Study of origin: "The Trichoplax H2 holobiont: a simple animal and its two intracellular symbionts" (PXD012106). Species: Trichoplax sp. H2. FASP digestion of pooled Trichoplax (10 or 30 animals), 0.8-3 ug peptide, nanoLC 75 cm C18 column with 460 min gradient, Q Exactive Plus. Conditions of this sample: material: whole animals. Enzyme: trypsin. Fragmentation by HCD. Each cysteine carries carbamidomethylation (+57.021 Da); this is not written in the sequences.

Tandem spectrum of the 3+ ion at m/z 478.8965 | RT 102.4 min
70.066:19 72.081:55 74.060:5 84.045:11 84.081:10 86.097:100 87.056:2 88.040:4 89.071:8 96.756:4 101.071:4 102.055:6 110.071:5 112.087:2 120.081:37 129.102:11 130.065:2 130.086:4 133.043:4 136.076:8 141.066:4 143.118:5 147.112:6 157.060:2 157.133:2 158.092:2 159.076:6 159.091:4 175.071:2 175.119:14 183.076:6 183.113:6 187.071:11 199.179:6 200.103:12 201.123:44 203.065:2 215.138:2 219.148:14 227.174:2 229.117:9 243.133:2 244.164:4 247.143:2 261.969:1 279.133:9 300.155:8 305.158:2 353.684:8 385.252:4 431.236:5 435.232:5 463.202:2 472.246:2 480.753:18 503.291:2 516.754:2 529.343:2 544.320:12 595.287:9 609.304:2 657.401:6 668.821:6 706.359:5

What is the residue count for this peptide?
The peptide is 12 residues long.

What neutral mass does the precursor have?
Neutral mass: 1433.668 Da; formula: (m/z − 1.00728) × 3.

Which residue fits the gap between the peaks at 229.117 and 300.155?
A difference of 71.038 is observed; it matches alanine (A), residue mass 71.037.

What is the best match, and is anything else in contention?
DLAQWDPHNNPK [confident, 99%]

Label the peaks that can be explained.
* 70.066 = immonium P
* 74.060 = y1 2+
* 84.045 = immonium Q-NH3
* 84.081 = immonium K-NH3
* 86.097 = immonium L/I
* 87.056 = immonium N
* 88.040 = a1
* 101.071 = immonium Q
* 110.071 = immonium H
* 129.102 = y1-H2O
* 130.086 = y1-NH3
* 147.112 = y1
* 159.091 = immonium W
* 201.123 = a2
* 229.117 = b2
* 244.164 = y2
* 300.155 = b3
* 305.158 = y5 2+
* 353.684 = y6 2+
* 463.202 = internal PHNN
* 472.246 = y4
* 609.304 = y5
* 706.359 = y6

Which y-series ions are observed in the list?
y1, y2, y4, y5 and y6.

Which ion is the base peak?
m/z 86.097: immonium L/I, the immonium ion of leucine or isoleucine.

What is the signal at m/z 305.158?
m/z 305.158: y5 2+, the last 5 residues (HNNPK), charge 2+.